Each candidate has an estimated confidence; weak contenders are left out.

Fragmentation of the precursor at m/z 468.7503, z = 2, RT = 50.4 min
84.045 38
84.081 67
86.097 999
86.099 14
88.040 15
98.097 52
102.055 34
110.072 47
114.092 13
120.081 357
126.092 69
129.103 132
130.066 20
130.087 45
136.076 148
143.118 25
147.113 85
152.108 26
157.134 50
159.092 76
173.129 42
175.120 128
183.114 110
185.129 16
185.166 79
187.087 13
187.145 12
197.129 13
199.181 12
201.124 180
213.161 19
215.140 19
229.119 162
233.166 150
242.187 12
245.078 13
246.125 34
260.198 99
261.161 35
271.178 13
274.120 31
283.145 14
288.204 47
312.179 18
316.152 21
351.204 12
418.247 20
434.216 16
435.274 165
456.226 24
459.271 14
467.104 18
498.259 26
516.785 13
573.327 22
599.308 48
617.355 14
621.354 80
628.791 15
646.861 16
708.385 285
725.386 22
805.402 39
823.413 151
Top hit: LDSWFIR - confident
Mods: none | Calculated mass: 935.4865 Da | Precursor mass error: -0.5 ppm | Share of listed intensity explained: 65% | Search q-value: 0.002 | Precursor neutral mass: 935.486 Da | Termini: one end was not made by the enzyme | Order not shown by the fragments: none
What each peak is: imm. L/I 86.097, imm. D 88.040, imm. F 120.081, imm. W 159.092, y1 175.120, a2 201.124, b2 229.119, FI-CO internal 233.166, SW-CO internal 246.125, FI internal 261.161, y2-NH3 271.178, SW internal 274.120, y2 288.204, b3 316.152, y3-NH3 418.247, y3 435.274, y4 621.354, y5 708.385, y6-H2O 805.402, y6 823.413

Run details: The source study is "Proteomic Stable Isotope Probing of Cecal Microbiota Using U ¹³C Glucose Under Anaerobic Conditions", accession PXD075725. The sample: organism: mouse cecal microbiota; treatment: 100% U-13C glucose labelling; medium: deoxygenated M9 medium with 0.3 g/L sodium thioglycolate; setting: anaerobic incubation. Cleavage enzyme: trypsin. Precursors were fragmented using HCD; instrument: Orbitrap Fusion Lumos.